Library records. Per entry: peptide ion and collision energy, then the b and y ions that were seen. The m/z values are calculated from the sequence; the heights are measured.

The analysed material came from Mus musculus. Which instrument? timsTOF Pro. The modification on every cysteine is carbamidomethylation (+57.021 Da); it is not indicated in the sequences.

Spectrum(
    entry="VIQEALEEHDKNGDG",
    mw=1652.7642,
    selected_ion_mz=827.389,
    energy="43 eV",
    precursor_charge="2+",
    ions=[
    (341.218, 9999, "b3"),
    (362.131, 1694, "y4"),
    (470.261, 6777, "b4"),
    (490.226, 8559, "y5"),
    (541.298, 5336, "b5"),
    (605.253, 8983, "y6"),
    (654.382, 3305, "b6"),
    (742.311, 4914, "y7"),
    (783.425, 2627, "b7"),
    (871.354, 7543, "y8"),
    (912.467, 2712, "b8"),
    (1000.397, 3899, "y9"),
    (1049.526, 4492, "b9")
]
)

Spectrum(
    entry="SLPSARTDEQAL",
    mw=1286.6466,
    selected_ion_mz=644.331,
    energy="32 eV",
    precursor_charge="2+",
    ions=[
    (456.245, 4094, "b5"),
    (460.240, 3623, "y4"),
    (612.346, 709, "b6"),
    (713.394, 2912, "b7"),
    (828.421, 3464, "b8"),
    (903.453, 9999, "y8"),
    (957.464, 6142, "b9"),
    (990.485, 3464, "y9"),
    (1087.538, 5273, "y10")
]
)

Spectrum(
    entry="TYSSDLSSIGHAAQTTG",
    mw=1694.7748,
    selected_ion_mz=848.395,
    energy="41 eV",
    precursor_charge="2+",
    ions=[
    (352.150, 2315, "b3"),
    (439.182, 2946, "b4"),
    (554.209, 3684, "b5"),
    (667.293, 5893, "b6"),
    (685.326, 6313, "y7"),
    (742.348, 9999, "y8"),
    (754.325, 9682, "b7"),
    (841.357, 3579, "b8"),
    (855.432, 2737, "y9"),
    (942.464, 5580, "y10"),
    (1029.496, 8105, "y11")
]
)

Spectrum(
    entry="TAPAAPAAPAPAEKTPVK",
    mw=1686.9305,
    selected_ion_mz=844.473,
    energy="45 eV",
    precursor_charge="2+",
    ions=[
    (341.182, 5180, "b4"),
    (343.234, 4362, "y3"),
    (412.219, 2363, "b5"),
    (572.377, 5361, "y5"),
    (580.309, 3818, "b7"),
    (651.346, 5546, "b8"),
    (701.419, 3999, "y6"),
    (772.456, 8544, "y7"),
    (869.509, 9999, "y8"),
    (1037.599, 4545, "y10")
]
)

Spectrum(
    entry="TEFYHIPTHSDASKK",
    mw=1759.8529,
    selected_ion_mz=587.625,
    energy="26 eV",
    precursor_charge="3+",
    ions=[
    (378.166, 3855, "b3"),
    (433.277, 2529, "y4"),
    (485.751, 5961, "y9++"),
    (542.293, 3252, "y10++"),
    (548.304, 4338, "y5"),
    (563.769, 5180, "b9++"),
    (607.285, 4577, "b10++"),
    (610.823, 7773, "y11++"),
    (635.336, 4277, "y6"),
    (664.799, 3554, "b11++"),
    (678.288, 1927, "b5"),
    (692.354, 1385, "y12++"),
    (700.318, 5239, "b12++"),
    (743.833, 1144, "b13++"),
    (765.889, 9999, "y13++"),
    (772.395, 3374, "y7"),
    (791.372, 3071, "b6"),
    (807.881, 7831, "b14++"),
    (830.410, 4519, "y14++"),
    (970.495, 2590, "y9"),
    (989.473, 3554, "b8"),
    (1083.579, 542, "y10")
]
)

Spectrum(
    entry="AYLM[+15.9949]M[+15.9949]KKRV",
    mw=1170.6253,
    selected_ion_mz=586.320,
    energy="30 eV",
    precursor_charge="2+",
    ions=[
    (348.192, 5683, "b3"),
    (402.282, 6137, "y3"),
    (495.227, 3181, "b4"),
    (530.377, 2121, "y4"),
    (677.413, 9999, "y5"),
    (824.448, 4318, "y6"),
    (937.532, 7045, "y7")
]
)

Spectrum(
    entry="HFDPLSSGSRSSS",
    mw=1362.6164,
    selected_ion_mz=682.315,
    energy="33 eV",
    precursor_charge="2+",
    ions=[
    (400.162, 6620, "b3"),
    (580.269, 8959, "y6"),
    (610.298, 6103, "b5"),
    (667.301, 8700, "y7"),
    (754.333, 6752, "y8"),
    (784.362, 3247, "b7"),
    (867.417, 7533, "y9"),
    (964.469, 8959, "y10"),
    (1079.496, 9999, "y11")
]
)

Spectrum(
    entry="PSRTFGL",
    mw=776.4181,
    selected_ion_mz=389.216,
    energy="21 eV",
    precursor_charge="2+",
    ions=[
    (336.192, 1345, "y3"),
    (341.193, 1477, "b3"),
    (437.239, 1636, "y4"),
    (442.241, 1267, "b4"),
    (589.309, 3457, "b5"),
    (593.341, 4589, "y5"),
    (646.331, 5146, "b6"),
    (680.373, 9999, "y6")
]
)

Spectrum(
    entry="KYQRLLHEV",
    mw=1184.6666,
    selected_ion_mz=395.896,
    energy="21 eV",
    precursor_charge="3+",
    ions=[
    (384.188, 2842, "y3"),
    (401.750, 2217, "b6++"),
    (447.761, 4780, "y7++"),
    (470.280, 3857, "b7++"),
    (497.272, 2240, "y4"),
    (529.293, 9999, "y8++"),
    (534.801, 4133, "b8++"),
    (576.325, 531, "b4"),
    (610.356, 1432, "y5"),
    (689.409, 1616, "b5"),
    (766.457, 1362, "y6"),
    (802.493, 2217, "b6"),
    (894.516, 1616, "y7")
]
)

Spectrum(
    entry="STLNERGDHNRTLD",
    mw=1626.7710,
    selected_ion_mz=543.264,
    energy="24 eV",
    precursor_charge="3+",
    ions=[
    (302.171, 2575, "b3"),
    (437.207, 4772, "b8++"),
    (504.278, 1439, "y4"),
    (542.268, 6967, "y9++"),
    (545.257, 3105, "b5"),
    (606.789, 3105, "y10++"),
    (618.321, 6440, "y5"),
    (663.811, 4318, "y11++"),
    (701.358, 2046, "b6"),
    (720.353, 9999, "y12++"),
    (747.874, 6816, "b13++"),
    (755.379, 3940, "y6"),
    (770.877, 682, "y13++"),
    (873.406, 5454, "b8"),
    (927.428, 3864, "y8")
]
)

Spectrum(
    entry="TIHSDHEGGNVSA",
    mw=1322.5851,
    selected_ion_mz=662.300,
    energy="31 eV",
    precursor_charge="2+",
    ions=[
    (352.198, 6528, "b3"),
    (554.257, 8671, "b5"),
    (633.284, 2142, "y7"),
    (691.316, 9999, "b6"),
    (770.343, 2959, "y8"),
    (820.358, 4489, "b7"),
    (877.380, 3366, "b8"),
    (885.370, 918, "y9"),
    (972.402, 918, "y10"),
    (1048.444, 6327, "b10")
]
)